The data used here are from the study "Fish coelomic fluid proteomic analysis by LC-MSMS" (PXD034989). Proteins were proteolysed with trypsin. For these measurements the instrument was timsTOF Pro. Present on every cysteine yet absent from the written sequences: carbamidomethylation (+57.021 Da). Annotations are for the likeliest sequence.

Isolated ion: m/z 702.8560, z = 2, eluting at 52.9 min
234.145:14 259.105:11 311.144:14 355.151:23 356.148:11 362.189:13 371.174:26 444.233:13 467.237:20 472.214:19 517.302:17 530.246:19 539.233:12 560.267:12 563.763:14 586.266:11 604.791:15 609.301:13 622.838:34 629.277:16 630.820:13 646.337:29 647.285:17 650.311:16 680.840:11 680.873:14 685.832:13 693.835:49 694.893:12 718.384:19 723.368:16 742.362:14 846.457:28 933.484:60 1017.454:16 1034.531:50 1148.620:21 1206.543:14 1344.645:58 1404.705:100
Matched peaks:
517.302: y4+
646.337: y5+
846.457: y7+
933.484: y8+
1034.531: y9+
622.838: y11++
371.174: b3+
472.214: b4+
1017.454: b9+
1404.705: prec+
Candidate: CPLTSSLEELQK
Conf.: 99%
Alternatives: none close
Molecular formula: C59H101N15O22S | Calculated mass: 1403.6966 Da | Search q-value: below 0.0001 | Precursor neutral mass: 1403.697 Da | Order not shown by the fragments: P2-L3, S6-L7, L10-K12